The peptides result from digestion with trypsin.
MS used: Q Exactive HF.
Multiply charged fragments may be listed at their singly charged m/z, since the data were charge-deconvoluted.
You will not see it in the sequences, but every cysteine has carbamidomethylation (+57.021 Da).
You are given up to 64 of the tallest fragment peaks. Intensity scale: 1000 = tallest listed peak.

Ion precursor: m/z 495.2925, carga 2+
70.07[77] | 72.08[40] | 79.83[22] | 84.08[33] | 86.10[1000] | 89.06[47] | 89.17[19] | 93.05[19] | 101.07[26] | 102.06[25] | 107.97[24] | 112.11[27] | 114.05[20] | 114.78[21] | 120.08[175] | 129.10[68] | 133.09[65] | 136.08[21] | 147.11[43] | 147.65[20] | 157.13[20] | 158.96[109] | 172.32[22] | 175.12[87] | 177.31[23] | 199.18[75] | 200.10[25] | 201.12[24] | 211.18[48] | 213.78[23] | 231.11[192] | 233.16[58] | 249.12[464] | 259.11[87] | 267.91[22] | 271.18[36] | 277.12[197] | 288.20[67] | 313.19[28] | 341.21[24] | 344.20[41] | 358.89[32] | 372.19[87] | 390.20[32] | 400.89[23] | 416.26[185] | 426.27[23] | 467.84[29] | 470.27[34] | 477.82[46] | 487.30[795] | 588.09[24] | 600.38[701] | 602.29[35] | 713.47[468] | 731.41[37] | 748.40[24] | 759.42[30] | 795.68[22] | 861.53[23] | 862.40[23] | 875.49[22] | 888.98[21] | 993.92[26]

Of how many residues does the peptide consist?
It contains 8 residues.

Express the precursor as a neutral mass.
Multiplying (m/z − 1.00728) by 2 gives a neutral mass of 988.570 Da.

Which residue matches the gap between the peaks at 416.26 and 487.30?
It works out to 71.04, which fits alanine (A) (residue mass 71.04).

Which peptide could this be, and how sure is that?
- EFLLAQLR - 0.99

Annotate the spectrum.
86.10 Imm-L/I, 101.07 Imm-Q, 102.06 a1, 120.08 Imm-F, 175.12 y1, 200.10 int. AQ, 249.12 a2, 259.11 b2-H2O, 271.18 y2-NH3, 277.12 b2, 288.20 y2, 313.19 int. LAQ, 372.19 b3-H2O, 390.20 b3, 416.26 y3, 426.27 int. LLAQ, 470.27 y4-NH3, 487.30 y4, 600.38 y5, 713.47 y6

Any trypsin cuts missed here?
Missed sites: 0.